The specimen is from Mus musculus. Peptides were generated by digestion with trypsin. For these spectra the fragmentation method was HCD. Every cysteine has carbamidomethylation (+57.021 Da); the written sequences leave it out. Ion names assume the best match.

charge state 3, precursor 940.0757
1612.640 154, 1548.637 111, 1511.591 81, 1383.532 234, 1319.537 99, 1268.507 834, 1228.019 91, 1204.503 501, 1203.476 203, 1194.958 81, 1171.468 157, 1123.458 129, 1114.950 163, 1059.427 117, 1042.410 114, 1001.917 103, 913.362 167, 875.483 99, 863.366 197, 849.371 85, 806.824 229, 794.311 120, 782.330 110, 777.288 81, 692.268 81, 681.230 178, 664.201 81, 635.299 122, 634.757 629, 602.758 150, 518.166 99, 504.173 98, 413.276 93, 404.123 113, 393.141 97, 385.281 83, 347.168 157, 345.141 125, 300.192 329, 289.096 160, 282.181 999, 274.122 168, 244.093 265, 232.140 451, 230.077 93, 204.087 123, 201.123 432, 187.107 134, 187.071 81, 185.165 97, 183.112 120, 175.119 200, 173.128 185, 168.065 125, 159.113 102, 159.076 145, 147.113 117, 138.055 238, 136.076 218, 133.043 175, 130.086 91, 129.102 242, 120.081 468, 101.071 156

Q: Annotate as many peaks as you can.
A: 175.119: y1 +R, 232.140: y2 +G, 347.168: y3 +D, 635.299: y5 +CK, 782.330: y6 +M[Oxidation], 913.362: y7 +M, 1042.410: y8 +E, 1268.507: y10 +PE, 634.757: y10 2+, 1383.532: y11 +D, 692.268: y11 2+, 1511.591: y12 +Q, 1612.640: y13 +T, 806.824: y13 2+, 863.366: y14 2+ +L, 1001.917: y16 2+ +NY, 1059.427: y17 2+ +D, 1123.458: y18 2+ +Q, 1203.476: y19 2+ +C, 201.123: b2 +LS, 300.192: b3 +V, 413.276: b4 +L, 849.371: y7-CH4SO, 1204.503: y10-CH4SO, 602.758: y10-CH4SO 2+, 1319.537: y11-CH4SO, 1548.637: y13-CH4SO, 1114.950: y18-NH3 2+, 1194.958: y19-NH3 2+, 183.112: b2-H2O, 282.181: b3-H2O, 1228.019: b20-NH3 2+, 173.128: a2, 385.281: a4, 159.113: int SV-CO, 187.107: int SV, 230.077: int DN, 244.093: int QD, 274.122: int LC, 289.096: int CQ, 345.141: int TQD, 393.141: int DNY, 404.123: int CQD, 518.166: int CQDN, 101.071: Imm-Q, 133.043: Imm-C(cam), 136.076: Imm-Y

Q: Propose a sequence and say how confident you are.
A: LSVLCQDNYLTQDPEEMM[Oxidation]CKDGR (95%)